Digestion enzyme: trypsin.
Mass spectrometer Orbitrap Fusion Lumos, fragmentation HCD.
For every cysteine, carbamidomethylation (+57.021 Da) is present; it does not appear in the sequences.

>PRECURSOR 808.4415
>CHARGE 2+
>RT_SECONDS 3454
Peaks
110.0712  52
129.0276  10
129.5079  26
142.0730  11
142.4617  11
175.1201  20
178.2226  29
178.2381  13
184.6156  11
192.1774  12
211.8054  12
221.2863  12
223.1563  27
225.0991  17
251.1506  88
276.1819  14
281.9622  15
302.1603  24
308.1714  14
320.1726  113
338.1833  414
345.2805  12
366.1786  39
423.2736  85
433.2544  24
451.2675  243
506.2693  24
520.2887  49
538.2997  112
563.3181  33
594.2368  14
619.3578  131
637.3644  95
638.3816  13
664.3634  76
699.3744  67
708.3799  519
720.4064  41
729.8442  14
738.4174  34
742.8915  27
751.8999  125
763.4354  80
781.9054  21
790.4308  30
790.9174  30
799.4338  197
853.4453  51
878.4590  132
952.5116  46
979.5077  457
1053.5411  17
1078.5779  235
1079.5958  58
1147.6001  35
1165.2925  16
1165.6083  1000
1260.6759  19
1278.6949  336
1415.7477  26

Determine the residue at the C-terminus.
R, that is, arginine.

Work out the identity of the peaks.
110.0712 = imm. H, 175.1201 = y1, 223.1563 = int(HL-CO), 225.0991 = int(SH), 251.1506 = int(HL), 320.1726 = b3-H2O, 338.1833 = b3, 423.2736 = a4, 433.2544 = b4-H2O, 451.2675 = b4, 520.2887 = b5-H2O, 538.2997 = b5, 563.3181 = y5, 619.3578 = b6-H2O, 637.3644 = b6, 664.3634 = y6, 699.3744 = y13-H2O++, 708.3799 = y13++, 720.4064 = b7-H2O, 738.4174 = b7, 742.8915 = y14-H2O++, 751.8999 = y14++, 763.4354 = y7, 799.4338 = precursor-H2O++, 853.4453 = b8, 878.4590 = y8, 952.5116 = b9, 979.5077 = y9, 1078.5779 = y10, 1147.6001 = y11-H2O, 1165.6083 = y11, 1260.6759 = y12-H2O, 1278.6949 = y12, 1415.7477 = y13

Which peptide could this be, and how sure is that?
LSHLSVTDVTTSSLR (99%)

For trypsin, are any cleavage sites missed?
Missed cleavages: none.

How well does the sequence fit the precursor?
The computed m/z is 808.4361; the error is therefore +6.6 ppm.